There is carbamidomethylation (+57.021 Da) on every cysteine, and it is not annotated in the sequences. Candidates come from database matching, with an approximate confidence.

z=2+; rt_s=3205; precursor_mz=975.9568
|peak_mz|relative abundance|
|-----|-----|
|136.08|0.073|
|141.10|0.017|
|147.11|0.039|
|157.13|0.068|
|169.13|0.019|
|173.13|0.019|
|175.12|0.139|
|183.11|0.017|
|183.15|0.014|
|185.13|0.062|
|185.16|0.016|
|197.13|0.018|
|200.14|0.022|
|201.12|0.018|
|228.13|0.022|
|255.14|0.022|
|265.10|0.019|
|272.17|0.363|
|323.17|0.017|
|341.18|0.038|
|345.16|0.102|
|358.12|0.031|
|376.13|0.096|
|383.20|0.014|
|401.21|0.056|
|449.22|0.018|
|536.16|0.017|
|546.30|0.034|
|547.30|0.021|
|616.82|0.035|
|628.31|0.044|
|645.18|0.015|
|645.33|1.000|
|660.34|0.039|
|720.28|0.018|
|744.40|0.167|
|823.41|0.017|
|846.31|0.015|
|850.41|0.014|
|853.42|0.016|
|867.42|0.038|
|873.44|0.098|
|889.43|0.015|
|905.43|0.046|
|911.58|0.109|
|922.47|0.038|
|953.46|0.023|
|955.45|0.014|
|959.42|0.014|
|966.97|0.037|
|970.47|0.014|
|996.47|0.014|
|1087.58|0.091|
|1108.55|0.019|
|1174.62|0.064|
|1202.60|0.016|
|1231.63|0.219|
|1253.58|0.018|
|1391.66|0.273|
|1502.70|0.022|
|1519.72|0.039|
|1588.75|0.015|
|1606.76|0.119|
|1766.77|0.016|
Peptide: AICSQCGSLTEVPFEPR - 0.99
Modifications: only the fixed ones
Monoisotopic mass: 1949.8975 Da
Precursor mass error: +0.8 ppm
Explained intensity: 78%
Bond coverage: 13 of 16
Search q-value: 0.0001
Neutral mass: 1949.899 Da
Order not shown by the fragments: A1-I2, L9-T10, P13-F14
Peak labels: y1 +R at 175.12; y2 +P at 272.17; y3 +E at 401.21; y5 +PF at 645.33; y6 +V at 744.40; y7 +E at 873.44; y9 +LT at 1087.58; y10 +S at 1174.62; y11 +G at 1231.63; y12 +C at 1391.66; y13 +Q at 1519.72; y14 +S at 1606.76; y15 +C at 1766.77; b2 +AI at 185.13; b3 +C at 345.16; b6 +SQC at 720.28; y2-NH3 at 255.14; y3-H2O at 383.20; y5-NH3 at 628.31; y13-NH3 at 1502.70; y14-H2O at 1588.75; a2 at 157.13; internal-VP-CO at 169.13; internal-SL-CO at 173.13; internal-SL-H2O at 183.11; internal-VP at 197.13; internal-SL at 201.12; internal-CSQ-H2O at 358.12; internal-CSQ at 376.13; internal-CSQC at 536.16

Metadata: Sample species: Moorella thermoacetica ATCC 39073. Enzyme: trypsin. Fragmentation was carried out by HCD, with Exactive Plus as the instrument.